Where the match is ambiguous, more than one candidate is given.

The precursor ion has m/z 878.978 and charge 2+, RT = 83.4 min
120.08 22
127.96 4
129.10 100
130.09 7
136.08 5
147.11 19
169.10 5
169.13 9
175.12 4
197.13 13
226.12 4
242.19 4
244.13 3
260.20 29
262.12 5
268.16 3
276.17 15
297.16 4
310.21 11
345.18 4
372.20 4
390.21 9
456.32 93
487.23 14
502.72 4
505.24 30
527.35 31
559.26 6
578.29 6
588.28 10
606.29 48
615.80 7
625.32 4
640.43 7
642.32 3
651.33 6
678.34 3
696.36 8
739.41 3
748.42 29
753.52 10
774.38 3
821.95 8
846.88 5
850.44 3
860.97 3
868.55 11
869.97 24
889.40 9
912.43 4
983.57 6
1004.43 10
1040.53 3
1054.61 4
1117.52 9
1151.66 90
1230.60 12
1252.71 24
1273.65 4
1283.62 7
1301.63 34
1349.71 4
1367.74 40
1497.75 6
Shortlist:
1) GGFKDTPADDLLAPVLK (99%)
PTMs: none
Monoisotopic mass: 1755.9407 Da
Share of listed intensity explained: 94%
Backbone bonds with an ion: 14 of 16
Protein: acetyl-CoA C-acyltransferase (AXG93_4085s1170, A0A176WKD8)
Protein positions: 132-148
Protein's organism: Marchantia polymorpha
Observed mass: 1755.941 Da
Fragment assignments:
120.08 22 Imm-F
127.96 4 n/a
129.10 100 y1-H2O
130.09 7 y1-NH3
136.08 5 n/a
147.11 19 y1
169.10 5 int(PA)
169.13 9 int(PV-CO)
175.12 4 n/a
197.13 13 int(PV)
226.12 4 n/a
242.19 4 y2-H2O
244.13 3 int(KD)
260.20 29 y2
262.12 5 b3
268.16 3 int(APV)
276.17 15 int(FK)
297.16 4 n/a
310.21 11 int(PVL)
345.18 4 int(KDT)
372.20 4 b4-H2O
390.21 9 b4
456.32 93 y4
487.23 14 b5-H2O
502.72 4 b10²⁺
505.24 30 b5
527.35 31 y5
559.26 6 b11²⁺
578.29 6 a6
588.28 10 b6-H2O
606.29 48 b6
615.80 7 b12²⁺
625.32 4 int(PADDLL)
640.43 7 y6
642.32 3 b13-H2O²⁺
651.33 6 b13²⁺
678.34 3 n/a
696.36 8 n/a
739.41 3 y14-H2O²⁺
748.42 29 y14²⁺
753.52 10 y7
774.38 3 b8
821.95 8 y15²⁺
846.88 5 n/a
850.44 3 n/a
860.97 3 n/a
868.55 11 y8
869.97 24 precursor-H2O²⁺
889.40 9 b9
912.43 4 n/a
983.57 6 y9
1004.43 10 b10
1040.53 3 n/a
1054.61 4 y10
1117.52 9 b11
1151.66 90 y11
1230.60 12 b12
1252.71 24 y12
1273.65 4 n/a
1283.62 7 b13-H2O
1301.63 34 b13
1349.71 4 n/a
1367.74 40 y13
1497.75 6 b15

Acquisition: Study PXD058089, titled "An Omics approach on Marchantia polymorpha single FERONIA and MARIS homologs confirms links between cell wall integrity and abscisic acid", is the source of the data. The sample material stems from Marchantia polymorpha. Thalli with rhizoids ground, urea/DTT extraction, chloroform-methanol precipitation, trypsin digest; pooled library SCX StageTip fractionation; EASY-nLC 1200 C18 nanoLC, Q Exactive Plus, data-dependent Top15 HCD. Sample details: run type: fraction series; material: thallus with rhizoids; pooled conditions: Tak-1, Tak-2, Mpfer-1, Mpmri-1; extract: strong cation exchange fractionation; fraction: SCX fraction 7. Digestion of the proteins employed trypsin. The instrument in this experiment was Q Exactive Plus; ions were fragmented by HCD.